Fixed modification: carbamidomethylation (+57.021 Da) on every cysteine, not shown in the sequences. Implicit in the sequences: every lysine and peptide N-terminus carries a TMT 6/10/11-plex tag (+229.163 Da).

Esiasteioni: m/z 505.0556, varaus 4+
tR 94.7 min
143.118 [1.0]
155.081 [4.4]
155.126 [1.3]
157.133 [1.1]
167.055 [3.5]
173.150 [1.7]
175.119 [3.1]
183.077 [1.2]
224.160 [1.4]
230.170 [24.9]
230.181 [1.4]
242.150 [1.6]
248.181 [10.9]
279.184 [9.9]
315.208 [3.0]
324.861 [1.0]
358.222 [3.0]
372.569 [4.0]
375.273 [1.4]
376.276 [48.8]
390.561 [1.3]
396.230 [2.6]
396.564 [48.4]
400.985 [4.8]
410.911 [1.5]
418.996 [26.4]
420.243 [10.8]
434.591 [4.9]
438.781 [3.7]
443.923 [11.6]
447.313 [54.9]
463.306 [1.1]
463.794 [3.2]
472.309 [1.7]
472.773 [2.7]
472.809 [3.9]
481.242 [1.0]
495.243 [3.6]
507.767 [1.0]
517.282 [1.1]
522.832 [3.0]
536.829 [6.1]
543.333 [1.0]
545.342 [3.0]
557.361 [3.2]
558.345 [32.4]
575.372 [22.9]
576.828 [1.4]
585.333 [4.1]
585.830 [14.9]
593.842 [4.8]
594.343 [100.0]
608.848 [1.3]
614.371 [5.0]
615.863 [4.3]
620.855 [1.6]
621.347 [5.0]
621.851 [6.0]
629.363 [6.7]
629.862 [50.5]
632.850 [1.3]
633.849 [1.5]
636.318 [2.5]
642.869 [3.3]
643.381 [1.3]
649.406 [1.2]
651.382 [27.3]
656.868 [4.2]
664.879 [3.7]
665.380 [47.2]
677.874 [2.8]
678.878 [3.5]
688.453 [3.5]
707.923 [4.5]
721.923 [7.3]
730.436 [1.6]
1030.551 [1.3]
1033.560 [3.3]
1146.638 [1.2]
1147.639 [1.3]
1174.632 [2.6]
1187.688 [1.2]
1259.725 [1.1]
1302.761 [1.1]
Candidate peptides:
  RKAEEDAALQAK (99%)
Mods: only the fixed ones | Elemental formula: C79[13C]12H156N21[15N]3O26 | Share of listed intensity explained: 72% | Bonds covered: 8 of 11 | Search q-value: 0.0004 | Observed mass: 2016.193 Da
Ions assigned: 224.160 (y2++), 230.170 (intact tag), 242.150 (LQ internal), 315.208 (b4+++), 358.222 (b5+++), 376.276 (y1), 396.564 (b6+++), 420.243 (b7+++), 443.923 (b8+++), 447.313 (y2), 463.306 (b4-H2O++), 463.794 (b4-NH3++), 472.309 (b4++), 536.829 (b5++), 557.361 (y3-H2O), 558.345 (y3-NH3), 575.372 (y3), 585.333 (b6-H2O++), 585.830 (b6-NH3++), 594.343 (b6++), 620.855 (b7-H2O++), 621.347 (b7-NH3++), 621.851 (b7-NH3++ isotope), 629.862 (b7++), 656.868 (b8-NH3++), 665.380 (b8++), 688.453 (y4), 721.923 (b9++), 1187.688 (b6)

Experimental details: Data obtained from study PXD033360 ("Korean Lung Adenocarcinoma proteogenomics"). Sample origin: Homo sapiens. Sample conditions: material: lung tissue; clinical group: never-smoker lung adenocarcinoma without EGFR or ALK alteration; extract: tryptic peptides, high-pH reversed-phase fraction, global proteome; fraction: 18. Peptides were produced with trypsin as the protease. Recorded with HCD fragmentation (instrument: Q Exactive).